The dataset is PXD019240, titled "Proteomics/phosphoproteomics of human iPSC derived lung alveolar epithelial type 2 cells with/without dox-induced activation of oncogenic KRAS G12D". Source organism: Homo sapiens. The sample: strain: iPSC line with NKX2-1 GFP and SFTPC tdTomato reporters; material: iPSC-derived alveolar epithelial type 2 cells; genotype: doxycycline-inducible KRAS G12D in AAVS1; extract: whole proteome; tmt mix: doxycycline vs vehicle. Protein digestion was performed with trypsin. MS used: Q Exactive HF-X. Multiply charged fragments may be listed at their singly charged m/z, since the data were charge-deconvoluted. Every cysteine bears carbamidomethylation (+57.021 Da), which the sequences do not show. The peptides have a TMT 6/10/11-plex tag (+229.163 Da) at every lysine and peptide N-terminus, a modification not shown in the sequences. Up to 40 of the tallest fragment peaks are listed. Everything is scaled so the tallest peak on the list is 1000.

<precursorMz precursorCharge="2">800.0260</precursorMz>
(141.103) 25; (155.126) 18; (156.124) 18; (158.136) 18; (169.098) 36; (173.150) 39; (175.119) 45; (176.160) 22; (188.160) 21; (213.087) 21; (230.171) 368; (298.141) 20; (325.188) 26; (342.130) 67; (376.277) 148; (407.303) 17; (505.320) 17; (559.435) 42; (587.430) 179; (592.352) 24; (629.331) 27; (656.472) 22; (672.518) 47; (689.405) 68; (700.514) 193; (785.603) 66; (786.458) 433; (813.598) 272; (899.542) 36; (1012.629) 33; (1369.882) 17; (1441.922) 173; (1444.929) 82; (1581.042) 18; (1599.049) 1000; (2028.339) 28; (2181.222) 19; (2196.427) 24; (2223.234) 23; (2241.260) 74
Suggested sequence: KLLPPSEK, probability 99%
Molecular formula: C66[13C]12H134N13[15N]3O18 | Theoretical neutral mass: 1598.0376 Da | Cleavages seen: 7 of 7 | Protein match: Heterogeneous nuclear ribonucleoprotein U-like protein 2 (HNRNPUL2, Q1KMD3) | Protein's organism: Homo sapiens | Measured neutral mass: 1598.037 Da | Order not shown by the fragments: none
Assigned peaks: prec+ = 1599.049 | y5+ = 786.458 | intact tag = 230.171 | b3+ = 813.598 | b2+ = 700.514 | b1+ = 587.430 | y1+ = 376.277 | y4+ = 689.405 | a3+ = 785.603 | a2+ = 672.518 | a1+ = 559.435 | y6+ = 899.542 | y7+ = 1012.629 | y3+ = 592.352 | y2+ = 505.320